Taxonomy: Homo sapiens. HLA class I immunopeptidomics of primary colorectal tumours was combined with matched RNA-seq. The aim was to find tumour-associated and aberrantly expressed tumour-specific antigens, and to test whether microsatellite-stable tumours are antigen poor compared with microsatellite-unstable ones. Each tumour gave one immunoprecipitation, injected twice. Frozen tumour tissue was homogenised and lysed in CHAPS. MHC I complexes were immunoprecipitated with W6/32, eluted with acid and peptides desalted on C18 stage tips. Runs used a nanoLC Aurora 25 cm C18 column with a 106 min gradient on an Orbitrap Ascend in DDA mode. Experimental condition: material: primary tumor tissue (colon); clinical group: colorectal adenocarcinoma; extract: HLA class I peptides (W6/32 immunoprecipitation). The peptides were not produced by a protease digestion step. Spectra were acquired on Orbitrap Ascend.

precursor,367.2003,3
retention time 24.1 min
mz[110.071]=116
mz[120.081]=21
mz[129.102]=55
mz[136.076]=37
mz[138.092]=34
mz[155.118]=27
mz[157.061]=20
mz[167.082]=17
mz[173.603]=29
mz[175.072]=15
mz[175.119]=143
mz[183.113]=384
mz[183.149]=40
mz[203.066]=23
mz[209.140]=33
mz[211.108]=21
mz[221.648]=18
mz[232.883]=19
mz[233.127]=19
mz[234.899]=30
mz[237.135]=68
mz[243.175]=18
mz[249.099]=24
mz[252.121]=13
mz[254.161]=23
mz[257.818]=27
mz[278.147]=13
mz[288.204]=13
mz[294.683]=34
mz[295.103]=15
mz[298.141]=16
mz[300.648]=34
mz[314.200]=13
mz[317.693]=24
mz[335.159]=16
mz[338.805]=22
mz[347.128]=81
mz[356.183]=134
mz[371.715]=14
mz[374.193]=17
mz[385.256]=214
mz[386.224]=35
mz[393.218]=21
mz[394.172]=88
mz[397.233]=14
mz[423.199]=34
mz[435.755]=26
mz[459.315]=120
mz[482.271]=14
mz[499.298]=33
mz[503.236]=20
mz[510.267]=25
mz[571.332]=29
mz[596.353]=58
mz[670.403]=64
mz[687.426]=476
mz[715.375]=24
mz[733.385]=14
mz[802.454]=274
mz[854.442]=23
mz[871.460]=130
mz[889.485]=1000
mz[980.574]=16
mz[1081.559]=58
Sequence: [-17.0265]-QVSDVEKRR - high, 99%
PTMs: cyclisation to pyroglutamate on the N-terminus
Chemical formula: C45H78N16O16
Calculated monoisotopic mass: 1098.5782 Da
Mass error: +0.8 ppm
Share of listed intensity explained: 58%
Protein: Paraneoplastic antigen Ma1 (PNMA1, Q8ND90)
Protein's organism: Homo sapiens
Order not shown by the fragments: Q1-V2, K7-R8
Fragment ions: 175.072: internal SD-CO, 175.119: y1, 183.113: a2, 203.066: internal SD, 211.108: b2, 221.648: y3-NH3^2, 294.683: y4^2, 298.141: b3, 393.218: y6-NH3^2, 459.315: y3, 571.332: y4-NH3, 670.403: y5-NH3, 687.426: y5, 802.454: y6, 889.485: y7
Looks chimeric with: HVHEPNPLR (3+, m/z 366.87): 237.135: b2, 288.204: y2, 374.193: b3, 385.256: y3, 499.298: y4, 503.236: b4, 596.353: y5